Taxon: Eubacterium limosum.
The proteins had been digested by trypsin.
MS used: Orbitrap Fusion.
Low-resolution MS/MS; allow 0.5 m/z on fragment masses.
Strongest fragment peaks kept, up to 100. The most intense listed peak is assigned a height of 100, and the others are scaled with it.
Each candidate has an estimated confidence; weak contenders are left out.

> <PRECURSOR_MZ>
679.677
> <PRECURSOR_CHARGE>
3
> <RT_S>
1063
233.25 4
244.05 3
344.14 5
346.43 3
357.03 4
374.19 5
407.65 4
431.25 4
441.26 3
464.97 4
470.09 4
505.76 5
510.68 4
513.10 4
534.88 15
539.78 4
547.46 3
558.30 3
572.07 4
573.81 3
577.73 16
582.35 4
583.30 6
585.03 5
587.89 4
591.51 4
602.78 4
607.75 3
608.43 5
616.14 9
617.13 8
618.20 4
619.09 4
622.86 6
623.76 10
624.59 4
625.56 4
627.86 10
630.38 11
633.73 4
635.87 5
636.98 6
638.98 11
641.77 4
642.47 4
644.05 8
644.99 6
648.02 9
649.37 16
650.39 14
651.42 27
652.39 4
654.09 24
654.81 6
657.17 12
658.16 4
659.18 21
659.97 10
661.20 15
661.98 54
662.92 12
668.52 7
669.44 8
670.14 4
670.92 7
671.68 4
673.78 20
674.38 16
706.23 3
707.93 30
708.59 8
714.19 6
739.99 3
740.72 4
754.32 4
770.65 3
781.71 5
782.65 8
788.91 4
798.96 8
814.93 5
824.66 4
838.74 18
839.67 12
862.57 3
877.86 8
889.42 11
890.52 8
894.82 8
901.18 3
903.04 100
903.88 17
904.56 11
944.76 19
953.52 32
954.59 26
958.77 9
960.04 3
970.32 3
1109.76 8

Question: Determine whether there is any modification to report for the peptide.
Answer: No.

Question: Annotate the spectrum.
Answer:
* 558.30 = y5
* 577.73 = y11 2+
* 651.42 = y12 2+ +F
* 707.93 = y13 2+ +I
* 838.74 = y15 2+ +NF
* 903.04 = y16 2+ +E
* 953.52 = y17 2+ +T
* 970.32 = b8
* 344.14 = b3-H2O
* 673.78 = precursor-H2O 3+

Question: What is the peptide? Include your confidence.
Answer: MTENFIFSGHDTVVLAQK
Confidence: very strong, 99%
Not ruled out: -

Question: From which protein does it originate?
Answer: Diaminopimelate decarboxylase (lysA, A0AAC9QXV5), residues 1 to 18.